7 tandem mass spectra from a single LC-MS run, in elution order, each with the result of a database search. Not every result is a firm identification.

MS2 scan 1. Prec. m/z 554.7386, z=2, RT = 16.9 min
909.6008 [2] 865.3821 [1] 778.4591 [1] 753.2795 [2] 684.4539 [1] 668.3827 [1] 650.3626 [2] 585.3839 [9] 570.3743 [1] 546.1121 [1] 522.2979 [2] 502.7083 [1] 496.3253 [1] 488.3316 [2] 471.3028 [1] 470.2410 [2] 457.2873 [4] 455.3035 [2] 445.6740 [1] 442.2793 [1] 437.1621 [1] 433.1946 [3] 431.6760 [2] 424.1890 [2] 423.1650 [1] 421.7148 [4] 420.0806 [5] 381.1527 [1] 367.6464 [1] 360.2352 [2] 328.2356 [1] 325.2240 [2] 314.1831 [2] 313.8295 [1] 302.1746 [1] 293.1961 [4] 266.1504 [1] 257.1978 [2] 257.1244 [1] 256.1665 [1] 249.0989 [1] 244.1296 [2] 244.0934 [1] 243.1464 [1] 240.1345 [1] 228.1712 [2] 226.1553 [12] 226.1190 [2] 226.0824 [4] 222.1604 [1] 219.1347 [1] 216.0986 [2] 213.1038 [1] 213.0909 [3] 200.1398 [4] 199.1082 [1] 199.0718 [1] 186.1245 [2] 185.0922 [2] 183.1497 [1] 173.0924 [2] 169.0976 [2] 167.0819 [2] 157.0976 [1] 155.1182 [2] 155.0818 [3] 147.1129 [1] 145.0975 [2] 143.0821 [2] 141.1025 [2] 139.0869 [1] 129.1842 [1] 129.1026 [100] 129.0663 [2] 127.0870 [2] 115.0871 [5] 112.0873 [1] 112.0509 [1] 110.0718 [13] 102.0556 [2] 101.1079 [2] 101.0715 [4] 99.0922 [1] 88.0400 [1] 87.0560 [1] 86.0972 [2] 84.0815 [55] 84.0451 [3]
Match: NEHEDQHSL - 75%
Matched peaks: E-H2O immonium 84.0451, L/I immonium 86.0972, a(1) 87.0560, D immonium 88.0400, Q immonium 101.0715, E immonium 102.0556, H immonium 110.0718, a(2) 216.0986, y(2) 219.1347, b(2)-H2O 226.0824, b(2) 244.0934, b(3) 381.1527, y(7)-H2O++ 424.1890, y(7)++ 433.1946, b(7)-NH3++ 437.1621, b(7)++ 445.6740, b(6) 753.2795, y(7) 865.3821

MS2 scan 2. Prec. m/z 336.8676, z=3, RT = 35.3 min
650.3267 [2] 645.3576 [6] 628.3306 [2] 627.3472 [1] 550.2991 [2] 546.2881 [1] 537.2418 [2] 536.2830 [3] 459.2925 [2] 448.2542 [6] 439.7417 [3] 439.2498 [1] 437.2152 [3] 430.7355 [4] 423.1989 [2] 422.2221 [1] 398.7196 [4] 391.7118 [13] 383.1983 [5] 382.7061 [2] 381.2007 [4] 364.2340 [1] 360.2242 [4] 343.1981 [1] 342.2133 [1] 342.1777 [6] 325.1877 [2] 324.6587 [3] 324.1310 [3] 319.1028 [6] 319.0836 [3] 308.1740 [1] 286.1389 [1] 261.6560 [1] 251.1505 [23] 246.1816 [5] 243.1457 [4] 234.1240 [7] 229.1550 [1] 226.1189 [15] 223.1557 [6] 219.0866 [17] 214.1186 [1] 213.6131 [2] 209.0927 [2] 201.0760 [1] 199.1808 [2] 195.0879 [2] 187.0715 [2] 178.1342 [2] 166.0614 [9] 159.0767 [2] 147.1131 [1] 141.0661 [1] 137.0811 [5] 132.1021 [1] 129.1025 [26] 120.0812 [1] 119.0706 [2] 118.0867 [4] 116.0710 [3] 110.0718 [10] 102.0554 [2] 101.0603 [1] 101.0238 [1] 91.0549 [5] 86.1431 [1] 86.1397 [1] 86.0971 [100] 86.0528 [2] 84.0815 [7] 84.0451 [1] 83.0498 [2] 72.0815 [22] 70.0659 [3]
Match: ILHGEVNKV - 99%
Elemental formula: C45H77N13O13
Mass error: +4.5 ppm
Species: Homo sapiens
Matched peaks: V immonium 72.0815, E-H2O immonium 84.0451, K-NH3 immonium 84.0815, L/I immonium 86.0971, E immonium 102.0554, H immonium 110.0718, y(1) 118.0867, internal-GE-CO 159.0767, internal-GE 187.0715, internal-HG 195.0879, a(2) 199.1808, internal-VN 214.1186, internal-LH-CO 223.1557, y(2)-NH3 229.1550, internal-NK 243.1457, y(2) 246.1816, internal-LH 251.1505, internal-GEV 286.1389, internal-LHG 308.1740, internal-HGE 324.1310, b(6)++ 325.1877, y(3)-H2O 342.2133, y(3)-NH3 343.1981, y(3) 360.2242, b(3) 364.2340, y(7)-H2O++ 382.7061, y(7)-NH3++ 383.1983, y(7)++ 391.7118, internal-HGEV 423.1989, internal-LHGE 437.2152, y(8)-H2O++ 439.2498, y(8)-NH3++ 439.7417, y(8)++ 448.2542, y(4) 459.2925, b(5) 550.2991, y(6)-H2O 627.3472, y(6)-NH3 628.3306, y(6) 645.3576

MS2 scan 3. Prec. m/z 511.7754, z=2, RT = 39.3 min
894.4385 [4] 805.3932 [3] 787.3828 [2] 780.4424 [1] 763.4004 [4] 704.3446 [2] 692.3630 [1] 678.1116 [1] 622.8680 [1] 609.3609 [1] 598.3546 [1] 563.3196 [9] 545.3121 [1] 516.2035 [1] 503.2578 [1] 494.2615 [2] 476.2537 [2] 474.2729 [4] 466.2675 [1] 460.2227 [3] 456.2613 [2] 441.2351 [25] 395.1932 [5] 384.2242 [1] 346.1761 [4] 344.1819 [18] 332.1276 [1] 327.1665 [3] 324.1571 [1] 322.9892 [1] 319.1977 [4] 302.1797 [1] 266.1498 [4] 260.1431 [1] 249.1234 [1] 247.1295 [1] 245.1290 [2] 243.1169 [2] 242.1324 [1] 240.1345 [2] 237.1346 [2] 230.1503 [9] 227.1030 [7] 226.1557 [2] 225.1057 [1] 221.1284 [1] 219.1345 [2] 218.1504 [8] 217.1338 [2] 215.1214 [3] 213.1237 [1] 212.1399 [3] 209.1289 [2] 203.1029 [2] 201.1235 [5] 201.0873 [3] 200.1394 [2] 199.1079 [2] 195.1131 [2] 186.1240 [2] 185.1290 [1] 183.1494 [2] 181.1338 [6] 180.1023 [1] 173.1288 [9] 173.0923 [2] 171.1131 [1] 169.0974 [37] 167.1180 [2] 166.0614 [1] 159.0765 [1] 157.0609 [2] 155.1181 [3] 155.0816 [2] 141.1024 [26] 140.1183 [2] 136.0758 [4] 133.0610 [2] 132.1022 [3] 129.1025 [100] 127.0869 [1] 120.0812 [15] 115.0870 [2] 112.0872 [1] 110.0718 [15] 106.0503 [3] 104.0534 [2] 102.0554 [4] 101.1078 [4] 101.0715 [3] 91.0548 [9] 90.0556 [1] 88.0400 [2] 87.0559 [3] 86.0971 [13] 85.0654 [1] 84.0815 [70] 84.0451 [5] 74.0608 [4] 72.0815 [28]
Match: KMAEPFTKA - 90%
Elemental formula: C46H75N11O13S
Mass error: +9.4 ppm
Species: Homo sapiens
Matched peaks: T immonium 74.0608, E-H2O immonium 84.0451, K-NH3 immonium 84.0815, y(1) 90.0556, a(1) 101.1078, E immonium 102.0554, M immonium 104.0534, F immonium 120.0812, y(2)-H2O 200.1394, y(2)-NH3 201.1235, y(2) 218.1504, b(2)-H2O 242.1324, b(2)-NH3 243.1169, b(2) 260.1431, y(3) 319.1977, b(4) 460.2227, y(4) 466.2675, parent-NH3++ 503.2578, y(5)-H2O 545.3121, y(5) 563.3196, y(6) 692.3630, b(6) 704.3446, y(7) 763.4004, b(7)-H2O 787.3828, b(7) 805.3932, y(8) 894.4385

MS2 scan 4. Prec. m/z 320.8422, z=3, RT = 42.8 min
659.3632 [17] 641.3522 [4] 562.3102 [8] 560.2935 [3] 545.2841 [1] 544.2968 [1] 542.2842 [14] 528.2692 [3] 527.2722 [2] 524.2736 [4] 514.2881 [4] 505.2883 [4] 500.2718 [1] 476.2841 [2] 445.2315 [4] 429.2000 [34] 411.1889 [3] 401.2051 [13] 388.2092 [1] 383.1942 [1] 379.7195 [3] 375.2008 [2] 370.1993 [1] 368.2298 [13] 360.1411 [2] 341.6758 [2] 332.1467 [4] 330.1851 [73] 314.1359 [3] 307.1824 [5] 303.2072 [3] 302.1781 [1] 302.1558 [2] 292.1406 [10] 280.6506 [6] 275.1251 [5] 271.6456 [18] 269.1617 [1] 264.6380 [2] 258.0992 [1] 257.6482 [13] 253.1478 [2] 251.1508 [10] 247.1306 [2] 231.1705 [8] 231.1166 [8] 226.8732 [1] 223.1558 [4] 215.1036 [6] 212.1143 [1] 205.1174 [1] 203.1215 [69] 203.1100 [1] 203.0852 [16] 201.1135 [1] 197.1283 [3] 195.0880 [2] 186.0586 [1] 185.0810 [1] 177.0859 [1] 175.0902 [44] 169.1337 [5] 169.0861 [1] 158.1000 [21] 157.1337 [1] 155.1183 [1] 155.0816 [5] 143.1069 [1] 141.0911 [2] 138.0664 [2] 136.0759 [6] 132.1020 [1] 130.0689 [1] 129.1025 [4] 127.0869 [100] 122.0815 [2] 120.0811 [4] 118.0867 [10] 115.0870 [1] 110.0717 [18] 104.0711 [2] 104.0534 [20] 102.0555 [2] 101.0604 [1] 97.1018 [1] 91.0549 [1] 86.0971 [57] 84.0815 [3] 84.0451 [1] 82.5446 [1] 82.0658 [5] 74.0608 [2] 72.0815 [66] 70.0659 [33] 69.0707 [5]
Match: AMVPGHHIV - 99%
Elemental formula: C43H69N13O10S
Mass error: +3.8 ppm
Species: Homo sapiens
Matched peaks: P immonium 70.0659, V immonium 72.0815, L/I immonium 86.0971, M immonium 104.0534, H immonium 110.0717, y(1) 118.0867, internal-PG-CO 127.0869, internal-PG 155.0816, internal-VP-CO 169.1337, a(2) 175.0902, internal-GH 195.0880, internal-VP 197.1283, b(2) 203.0852, internal-MV-CO 203.1215, internal-HI-CO 223.1558, internal-MV 231.1166, y(2) 231.1705, internal-HH-CO 247.1306, internal-HI 251.1508, y(4)++ 253.1478, internal-HH 275.1251, internal-PGH 292.1406, b(3) 302.1558, y(6)++ 330.1851, internal-GHH 332.1467, y(3) 368.2298, y(7)++ 379.7195, internal-HHI 388.2092, internal-PGHH 429.2000, internal-GHHI 445.2315, y(4) 505.2883, internal-PGHHI 542.2842, y(5) 562.3102, y(6) 659.3632

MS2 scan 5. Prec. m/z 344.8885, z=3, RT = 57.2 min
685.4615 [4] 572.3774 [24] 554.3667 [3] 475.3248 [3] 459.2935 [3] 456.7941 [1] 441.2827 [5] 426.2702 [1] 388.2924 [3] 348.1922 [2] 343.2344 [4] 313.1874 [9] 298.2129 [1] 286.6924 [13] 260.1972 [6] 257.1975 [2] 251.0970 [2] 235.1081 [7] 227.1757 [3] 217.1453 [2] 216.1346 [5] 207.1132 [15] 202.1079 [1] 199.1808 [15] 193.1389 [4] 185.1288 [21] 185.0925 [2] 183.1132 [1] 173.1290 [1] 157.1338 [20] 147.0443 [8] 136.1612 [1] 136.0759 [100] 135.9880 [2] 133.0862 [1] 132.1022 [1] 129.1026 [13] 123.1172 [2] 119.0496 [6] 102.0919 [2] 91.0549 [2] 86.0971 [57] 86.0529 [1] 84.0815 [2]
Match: YLALLLQAK - 75%; else LAYLGAKVVV - 10%
More than one sequence is compatible with the scan.
Matched peaks (top candidate): K-NH3 immonium 84.0815, L/I immonium 86.0971, y(1)-H2O 129.1026, Y immonium 136.0759, internal-LA-CO 157.1338, internal-LA 185.1288, internal-LL-CO 199.1808, internal-LL 227.1757, y(5)++ 286.6924, internal-LAL 298.2129, internal-LQA 313.1874, y(6)++ 343.2344, b(3) 348.1922, internal-LLQA 426.2702, y(4)-H2O 441.2827, y(4) 459.2935, y(5) 572.3774, y(6) 685.4615

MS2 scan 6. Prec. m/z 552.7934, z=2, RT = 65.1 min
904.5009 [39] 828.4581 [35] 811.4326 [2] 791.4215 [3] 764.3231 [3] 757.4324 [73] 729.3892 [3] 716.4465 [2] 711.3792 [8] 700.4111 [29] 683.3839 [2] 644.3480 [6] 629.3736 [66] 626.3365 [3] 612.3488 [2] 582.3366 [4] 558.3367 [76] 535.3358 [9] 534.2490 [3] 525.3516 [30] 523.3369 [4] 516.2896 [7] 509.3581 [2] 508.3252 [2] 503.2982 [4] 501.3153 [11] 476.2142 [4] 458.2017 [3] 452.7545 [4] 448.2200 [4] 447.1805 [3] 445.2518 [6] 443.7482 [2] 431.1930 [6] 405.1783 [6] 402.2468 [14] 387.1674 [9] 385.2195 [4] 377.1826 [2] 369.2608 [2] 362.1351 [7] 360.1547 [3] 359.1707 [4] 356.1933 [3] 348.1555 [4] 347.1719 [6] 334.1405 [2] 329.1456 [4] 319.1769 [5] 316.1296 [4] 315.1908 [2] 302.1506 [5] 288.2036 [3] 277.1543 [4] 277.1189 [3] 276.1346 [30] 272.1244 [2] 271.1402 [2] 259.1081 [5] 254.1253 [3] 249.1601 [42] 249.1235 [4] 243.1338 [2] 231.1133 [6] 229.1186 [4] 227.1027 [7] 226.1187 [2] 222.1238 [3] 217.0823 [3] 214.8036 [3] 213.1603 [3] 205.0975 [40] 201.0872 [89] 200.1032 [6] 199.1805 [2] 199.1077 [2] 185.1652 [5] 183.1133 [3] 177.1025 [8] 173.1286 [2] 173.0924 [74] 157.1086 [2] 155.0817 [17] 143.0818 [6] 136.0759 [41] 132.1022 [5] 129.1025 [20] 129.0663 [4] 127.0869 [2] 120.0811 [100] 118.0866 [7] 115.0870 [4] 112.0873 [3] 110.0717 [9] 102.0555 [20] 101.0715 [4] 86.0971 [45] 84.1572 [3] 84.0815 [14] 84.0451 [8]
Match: AEFGAAGVNRL - 99%
Elemental formula: C48H77N15O15
Mass error: -0.1 ppm
Species: Homo sapiens
Matched peaks: E-H2O immonium 84.0451, L/I immonium 86.0971, internal-GA-CO 101.0715, E immonium 102.0555, R-NH3 immonium 112.0873, internal-AA-CO 115.0870, F immonium 120.0811, internal-GA 129.0663, y(1) 132.1022, internal-AA 143.0818, a(2) 173.0924, internal-FG-CO 177.1025, internal-GAA 200.1032, b(2) 201.0872, internal-FG 205.0975, internal-EF-CO 249.1235, internal-EF-H2O 259.1081, internal-GVN 271.1402, internal-FGA 276.1346, internal-EF 277.1189, y(2) 288.2036, y(6)++ 315.1908, internal-EFG-H2O 316.1296, internal-EFG 334.1405, internal-FGAA 347.1719, b(3) 348.1555, a(4) 377.1826, y(3)-NH3 385.2195, b(4)-H2O 387.1674, y(3) 402.2468, b(4) 405.1783, a(5) 448.2200, y(9)++ 452.7545, b(5)-H2O 458.2017, b(5) 476.2142, y(4) 501.3153, y(5) 558.3367, y(6)-NH3 612.3488, y(6) 629.3736, y(7)-NH3 683.3839, y(7) 700.4111, y(8) 757.4324, y(9) 904.5009

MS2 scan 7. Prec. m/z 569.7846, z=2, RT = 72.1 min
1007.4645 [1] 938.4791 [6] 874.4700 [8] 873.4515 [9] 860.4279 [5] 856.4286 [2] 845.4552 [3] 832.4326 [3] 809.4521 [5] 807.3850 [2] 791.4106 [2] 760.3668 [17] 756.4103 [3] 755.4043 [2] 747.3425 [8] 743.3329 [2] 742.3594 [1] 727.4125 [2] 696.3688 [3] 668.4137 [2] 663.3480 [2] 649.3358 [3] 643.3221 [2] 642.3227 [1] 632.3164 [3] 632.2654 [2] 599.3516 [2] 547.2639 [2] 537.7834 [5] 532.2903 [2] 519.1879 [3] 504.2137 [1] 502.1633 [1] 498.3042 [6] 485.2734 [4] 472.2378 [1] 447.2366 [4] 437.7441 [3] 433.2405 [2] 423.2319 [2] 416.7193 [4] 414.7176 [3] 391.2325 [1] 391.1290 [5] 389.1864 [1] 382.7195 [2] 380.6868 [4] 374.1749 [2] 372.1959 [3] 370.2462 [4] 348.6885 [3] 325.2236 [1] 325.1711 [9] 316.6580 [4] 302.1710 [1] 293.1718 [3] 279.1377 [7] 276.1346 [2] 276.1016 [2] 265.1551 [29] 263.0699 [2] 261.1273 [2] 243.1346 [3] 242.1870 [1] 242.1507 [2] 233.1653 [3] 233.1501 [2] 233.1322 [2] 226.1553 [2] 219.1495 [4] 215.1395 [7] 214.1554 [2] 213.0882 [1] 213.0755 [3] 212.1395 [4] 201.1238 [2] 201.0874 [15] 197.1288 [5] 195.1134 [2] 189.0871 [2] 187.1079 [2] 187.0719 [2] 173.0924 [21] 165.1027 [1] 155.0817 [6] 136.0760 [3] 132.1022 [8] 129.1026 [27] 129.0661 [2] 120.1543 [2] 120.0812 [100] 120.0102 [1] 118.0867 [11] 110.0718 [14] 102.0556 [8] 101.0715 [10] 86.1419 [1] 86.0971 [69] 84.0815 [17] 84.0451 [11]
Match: AEFQRDIM(+15.99)L - 99%
Elemental formula: C49H79N13O16S
Mass error: +5.1 ppm
Species: Homo sapiens
Matched peaks: E-H2O immonium 84.0451, L/I immonium 86.0971, Q immonium 101.0715, E immonium 102.0556, F immonium 120.0812, y(1) 132.1022, a(2) 173.0924, b(2) 201.0874, y(2)-CH4SO 215.1395, y(2)-H2O 261.1273, internal-FQ 276.1346, y(2) 279.1377, b(5)++ 316.6580, b(6)++ 374.1749, parent-CH4SO++ 537.7834, internal-FQRD 547.2639, y(5)-CH4SO 599.3516, b(5) 632.3164, y(5) 663.3480, y(6)-CH4SO 727.4125, b(6) 747.3425, y(6) 791.4106, a(7) 832.4326, b(7) 860.4279, y(7) 938.4791, b(8) 1007.4645

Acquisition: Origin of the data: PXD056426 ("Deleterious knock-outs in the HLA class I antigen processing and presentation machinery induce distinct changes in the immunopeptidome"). The sample analysed here came from Homo sapiens. The study examines how knocking out single genes of the HLA class I antigen processing and presentation machinery (B2M, TAP1, TAP2, TAPBP, IRF2, PDIA3, ERAP1, GANAB, SPPL3, CANX, CALR) in isogenic HAP1 cells changes the presented immunopeptidome compared with wild type cells. Three biological replicates per clone were immunoprecipitated for HLA-I peptides and measured by DDA and DIA, alongside shotgun proteomics. HLA-I complexes immunoprecipitated with cross-linked W6/32 antibody from 10^8 cells, C18 desalting, iRT spike-in; Easy-nLC 1200 with 450 mm C18 column, 120 min gradient, Q Exactive HF-X, DDA Top20 and DIA. Experimental condition: strain: HAP1; material: cultured cells; extract: HLA class I immunopeptides (W6/32 immunoprecipitation). Prep note: protease digestion skipped. Fragmentation was done with HCD.